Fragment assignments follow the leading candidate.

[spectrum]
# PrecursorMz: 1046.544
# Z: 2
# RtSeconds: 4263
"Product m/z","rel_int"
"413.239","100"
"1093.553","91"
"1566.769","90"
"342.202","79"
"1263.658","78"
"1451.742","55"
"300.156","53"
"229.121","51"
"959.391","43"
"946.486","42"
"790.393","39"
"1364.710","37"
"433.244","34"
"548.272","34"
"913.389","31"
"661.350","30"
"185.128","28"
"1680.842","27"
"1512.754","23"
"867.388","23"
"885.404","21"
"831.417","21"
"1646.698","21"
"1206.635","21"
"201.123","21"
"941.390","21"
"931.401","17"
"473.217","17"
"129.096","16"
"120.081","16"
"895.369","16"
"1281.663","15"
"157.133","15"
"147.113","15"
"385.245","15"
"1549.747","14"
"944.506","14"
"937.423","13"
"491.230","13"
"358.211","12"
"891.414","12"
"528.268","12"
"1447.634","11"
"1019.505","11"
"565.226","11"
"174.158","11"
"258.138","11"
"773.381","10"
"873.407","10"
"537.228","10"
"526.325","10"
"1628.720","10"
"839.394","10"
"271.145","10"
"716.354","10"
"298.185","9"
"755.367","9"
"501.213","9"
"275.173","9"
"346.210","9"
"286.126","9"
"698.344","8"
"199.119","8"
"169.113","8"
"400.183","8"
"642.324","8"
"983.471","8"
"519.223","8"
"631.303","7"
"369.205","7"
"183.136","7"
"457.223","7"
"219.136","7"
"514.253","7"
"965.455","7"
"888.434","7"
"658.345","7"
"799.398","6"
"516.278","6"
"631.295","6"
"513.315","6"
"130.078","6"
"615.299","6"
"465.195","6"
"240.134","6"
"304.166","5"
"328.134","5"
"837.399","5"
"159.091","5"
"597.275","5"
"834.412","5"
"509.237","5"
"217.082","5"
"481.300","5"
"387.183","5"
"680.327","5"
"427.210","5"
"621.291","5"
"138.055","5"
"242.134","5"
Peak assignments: immonium F (120.081) | y1 (147.113) | IA-CO internal (157.133) | IA internal (185.128) | a2 (201.123) | b2 (229.121) | y2 (275.173) | DIA internal (300.156) | FK[Formyl] internal (304.166) | b3 (342.202) | y3 (346.210) | a4 (385.245) | b4 (413.239) | y4 (433.244) | K[Formyl]ELD internal (514.253) | b5 (526.325) | y5 (548.272) | y6 (661.350) | y7 (790.393) | y15-H2O++ (831.417) | y8 (946.486) | y9 (1093.553) | y10 (1206.635) | y11 (1263.658) | y12 (1364.710) | y13 (1451.742) | y14-NH3 (1549.747) | y14 (1566.769)
Likeliest peptide: IDIAIDSTGIFK[Formyl]ELDSAQK, fairly confident
Modifications: formylation on K12; Formula: C92H150N22O33; Theoretical neutral mass: 2091.0736 Da; Explained intensity: 57%; Residues whose order the peaks leave open: I1-D2

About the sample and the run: Digestion protease: trypsin.